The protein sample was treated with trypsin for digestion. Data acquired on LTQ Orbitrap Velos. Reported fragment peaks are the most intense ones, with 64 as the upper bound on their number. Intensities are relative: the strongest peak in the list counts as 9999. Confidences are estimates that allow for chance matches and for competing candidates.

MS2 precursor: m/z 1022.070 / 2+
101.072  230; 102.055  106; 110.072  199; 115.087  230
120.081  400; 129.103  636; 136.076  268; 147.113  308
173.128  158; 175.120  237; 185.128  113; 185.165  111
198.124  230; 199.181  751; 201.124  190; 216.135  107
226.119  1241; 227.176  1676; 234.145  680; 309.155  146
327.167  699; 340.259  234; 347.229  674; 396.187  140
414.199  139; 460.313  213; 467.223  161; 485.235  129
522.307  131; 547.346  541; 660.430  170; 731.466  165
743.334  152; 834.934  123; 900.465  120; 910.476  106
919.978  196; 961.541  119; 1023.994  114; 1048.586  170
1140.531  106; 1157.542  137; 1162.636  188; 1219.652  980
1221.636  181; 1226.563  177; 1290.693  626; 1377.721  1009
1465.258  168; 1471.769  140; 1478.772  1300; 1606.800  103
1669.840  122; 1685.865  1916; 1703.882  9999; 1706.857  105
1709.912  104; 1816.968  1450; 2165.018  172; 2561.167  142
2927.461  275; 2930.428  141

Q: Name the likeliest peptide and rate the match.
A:
- LLLPQTSAGNSETALSIISK [0.99]

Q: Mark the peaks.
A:
101.072 imm(Q)
102.055 imm(E)
129.103 y(1)-H2O
147.113 y(1)
173.128 internal LS-CO
185.128 internal AL
198.124 internal PQ-CO
199.181 a(2)
201.124 internal LS
216.135 y(2)-H2O
226.119 internal PQ
227.176 b(2)
234.145 y(2)
309.155 internal PQT-H2O
327.167 internal PQT
340.259 b(3)
347.229 y(3)
414.199 internal PQTS
460.313 y(4)
485.235 internal PQTSA
547.346 y(5)
660.430 y(6)
731.466 y(7)
1048.586 y(10)
1162.636 y(11)
1219.652 y(12)
1290.693 y(13)
1377.721 y(14)
1478.772 y(15)
1685.865 y(17)-H2O
1703.882 y(17)
1816.968 y(18)

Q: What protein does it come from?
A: ATP-dependent RNA helicase (DDX24, A0A8V0Z289), residues 781 to 800.

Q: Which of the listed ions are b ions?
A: b2 and b3.

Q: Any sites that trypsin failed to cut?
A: None.

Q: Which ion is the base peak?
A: The peak at m/z 1703.882 is the ion y(17), which here means the last 17 residues (PQTSAGNSETALSIISK), charge 1+.